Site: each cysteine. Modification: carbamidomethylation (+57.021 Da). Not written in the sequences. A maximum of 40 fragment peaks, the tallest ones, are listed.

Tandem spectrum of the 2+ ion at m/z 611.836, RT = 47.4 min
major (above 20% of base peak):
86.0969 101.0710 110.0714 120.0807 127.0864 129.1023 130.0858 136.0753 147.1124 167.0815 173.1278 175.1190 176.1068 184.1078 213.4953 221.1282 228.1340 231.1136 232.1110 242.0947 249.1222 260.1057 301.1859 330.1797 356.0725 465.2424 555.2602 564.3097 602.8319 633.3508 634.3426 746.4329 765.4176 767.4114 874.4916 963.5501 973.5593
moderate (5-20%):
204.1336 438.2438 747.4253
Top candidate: QMVVDVLHPGK [0.99]
Molecular formula: C54H91N15O15S; Intensity explained: 51%; Backbone bonds with an ion: 6 of 10; Protein match: 40S ribosomal protein S24 (DPMN_024520, A0A9D4RCD6); Position in protein: 23-33; Taxon: Dreissena polymorpha
Identified fragments: 301.1859: y3, 86.0969: immonium L/I, 129.1023: y1-H2O, 110.0714: immonium H, 231.1136: MV internal, 765.4176: y7, 147.1124: y1, 101.0710: a1, 232.1110: a2, 555.2602: b5-H2O, 465.2424: DVLH internal, 260.1057: b2, 242.0947: b2-H2O, 963.5501: y9, 602.8319: p-H2O++, 767.4114: b7-H2O, 130.0858: y1-NH3, 438.2438: y4, 204.1336: y2

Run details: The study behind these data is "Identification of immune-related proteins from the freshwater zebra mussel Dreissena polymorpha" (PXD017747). Origin (species): Dreissena polymorpha. Proteolysis: trypsin. Mass spectrometer used: Q Exactive HF.